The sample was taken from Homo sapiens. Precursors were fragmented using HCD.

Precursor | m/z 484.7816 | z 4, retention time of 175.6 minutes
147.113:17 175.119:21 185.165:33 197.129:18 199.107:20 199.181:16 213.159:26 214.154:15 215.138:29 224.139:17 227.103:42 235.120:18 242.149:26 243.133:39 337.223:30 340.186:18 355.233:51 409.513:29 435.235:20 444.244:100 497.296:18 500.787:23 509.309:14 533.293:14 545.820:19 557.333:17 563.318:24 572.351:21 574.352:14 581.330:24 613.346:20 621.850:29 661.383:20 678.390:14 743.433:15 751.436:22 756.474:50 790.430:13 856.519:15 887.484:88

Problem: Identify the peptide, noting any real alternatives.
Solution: QLIPELELLPEKEKEK
Probability: 99%

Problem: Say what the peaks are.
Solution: 147.113 y1, 199.107 internal-PE-CO, 214.154 a2, 215.138 internal-EL-CO, 224.139 b2-H2O, 227.103 internal-PE, 242.149 b2, 243.133 internal-EL, 337.223 b3-H2O, 340.186 internal-IPE, 355.233 b3, 444.244 y7++, 500.787 y8++, 533.293 y4, 557.333 y9++, 563.318 b5-H2O, 581.330 b5, 621.850 y10++, 661.383 y5, 678.390 y11++, 790.430 y6, 887.484 y7

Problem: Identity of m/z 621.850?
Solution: You are looking at y10++ at m/z 621.850, which corresponds to the last 10 residues (ELLPEKEKEK), charge 2+.

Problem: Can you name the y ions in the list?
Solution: y1, y4, y5, y6, y7, y8, y9, y10 and y11.

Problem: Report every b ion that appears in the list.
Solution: b2, b3 and b5.

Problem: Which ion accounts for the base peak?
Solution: Identity of m/z 444.244: y7++ - the last 7 residues (PEKEKEK), charge 2+.